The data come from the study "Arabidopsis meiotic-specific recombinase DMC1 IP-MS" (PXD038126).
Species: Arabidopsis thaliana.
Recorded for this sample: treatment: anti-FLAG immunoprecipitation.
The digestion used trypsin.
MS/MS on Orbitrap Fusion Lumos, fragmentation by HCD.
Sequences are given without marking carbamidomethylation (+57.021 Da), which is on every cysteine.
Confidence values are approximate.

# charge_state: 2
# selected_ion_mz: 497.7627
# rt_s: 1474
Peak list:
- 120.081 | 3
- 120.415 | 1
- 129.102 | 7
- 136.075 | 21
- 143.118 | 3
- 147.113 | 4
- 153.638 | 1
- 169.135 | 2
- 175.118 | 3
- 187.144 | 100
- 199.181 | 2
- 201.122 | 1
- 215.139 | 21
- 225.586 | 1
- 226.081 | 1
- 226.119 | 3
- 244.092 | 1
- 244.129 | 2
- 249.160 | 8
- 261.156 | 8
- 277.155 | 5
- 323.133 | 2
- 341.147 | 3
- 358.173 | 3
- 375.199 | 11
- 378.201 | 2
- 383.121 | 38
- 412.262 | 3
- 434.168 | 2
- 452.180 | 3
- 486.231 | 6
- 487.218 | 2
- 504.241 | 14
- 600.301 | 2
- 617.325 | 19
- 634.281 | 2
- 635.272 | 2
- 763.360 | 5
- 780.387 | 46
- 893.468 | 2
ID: TLYLENNK
P(correct): 99%
Modified residues: none | Error: -2.3 ppm | Backbone bonds with an ion: 7 of 7 | Measured neutral mass: 993.511 Da | Order not shown by the fragments: none
Peak labels:
mz,ion
147.11,y1
261.16,y2
375.20,y3
504.24,y4
617.33,y5
780.39,y6
893.47,y7
215.14,b2
378.20,b3
129.10,y1-18
244.13,y2-17
358.17,y3-17
486.23,y4-18
487.22,y4-17
600.30,y5-17
763.36,y6-17
187.14,a2
226.08,int EN-18
244.09,int EN
249.16,int LY-28
277.16,int LY
136.08,imm Y